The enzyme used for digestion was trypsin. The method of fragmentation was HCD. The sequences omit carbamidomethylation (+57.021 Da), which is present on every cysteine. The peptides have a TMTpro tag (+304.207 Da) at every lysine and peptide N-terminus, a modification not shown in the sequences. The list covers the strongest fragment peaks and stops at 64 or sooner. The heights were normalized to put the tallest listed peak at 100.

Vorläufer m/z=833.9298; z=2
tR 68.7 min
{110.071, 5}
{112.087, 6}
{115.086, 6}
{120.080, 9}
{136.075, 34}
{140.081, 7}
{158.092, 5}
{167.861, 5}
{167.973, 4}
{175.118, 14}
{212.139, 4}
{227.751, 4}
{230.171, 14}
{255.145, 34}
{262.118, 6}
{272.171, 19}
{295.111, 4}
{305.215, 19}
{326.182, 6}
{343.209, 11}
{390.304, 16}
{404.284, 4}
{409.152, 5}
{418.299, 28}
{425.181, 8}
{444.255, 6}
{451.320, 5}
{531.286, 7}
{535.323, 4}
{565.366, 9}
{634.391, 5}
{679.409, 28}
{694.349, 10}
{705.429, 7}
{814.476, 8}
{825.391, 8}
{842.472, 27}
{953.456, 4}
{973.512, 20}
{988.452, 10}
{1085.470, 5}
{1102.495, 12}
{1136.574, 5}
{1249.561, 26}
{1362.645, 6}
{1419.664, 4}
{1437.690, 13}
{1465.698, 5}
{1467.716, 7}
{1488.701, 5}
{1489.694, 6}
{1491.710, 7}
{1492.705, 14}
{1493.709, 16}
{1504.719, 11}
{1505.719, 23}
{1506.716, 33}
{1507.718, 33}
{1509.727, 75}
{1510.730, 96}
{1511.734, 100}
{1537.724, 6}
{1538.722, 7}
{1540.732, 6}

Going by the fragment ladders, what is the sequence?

A neutral mass of 1665.845 Da follows from the precursor at m/z 833.9298 with charge 2+.

We read the y series from the C-terminus, starting from water plus a proton (19.018):
y1 175.118: +156.100 = R
y2 272.171: +97.053 = P
y3 343.209: +71.038 = A
y4 444.255: +101.046 = T
y5 531.286: +87.031 = S
y6 694.349: +163.063 = Y
y7 825.391: +131.042 = M
y8 988.452: +163.061 = Y
y9 1102.495: +114.043 = N
y10 1249.561: +147.066 = F
Gap from the last y ion to MH+: 417.29 = L/I with the terminal +304.21

b series, read from the N-terminus, beginning at a proton (1.007):
b1 418.299: +417.292 = L/I with the terminal +304.21
b2 565.366: +147.067 = F
b3 679.409: +114.043 = N
b4 842.472: +163.063 = Y
b5 973.512: +131.040 = M
b6 1136.574: +163.062 = Y

For the matched peptide, LFNYMYSTAPR, the calculated mass is 1665.851 Da. The mass differences alone cannot distinguish L from I.

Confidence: 99%
Labelled peaks: 175.118 y1, 272.171 y2, 343.209 y3, 444.255 y4, 531.286 y5, 694.349 y6, 825.391 y7, 988.452 y8, 1102.495 y9, 1249.561 y10, 418.299 b1, 565.366 b2, 679.409 b3, 842.472 b4, 973.512 b5, 1136.574 b6, 158.092 y1-NH3, 255.145 y2-NH3, 326.182 y3-NH3, 1085.470 y9-NH3, 390.304 a1, 814.476 a4, 409.152 int. NYM, 425.181 int. FNY, 112.087 R-NH3 immonium, 120.080 F immonium, 136.075 Y immonium, 305.215 intact tag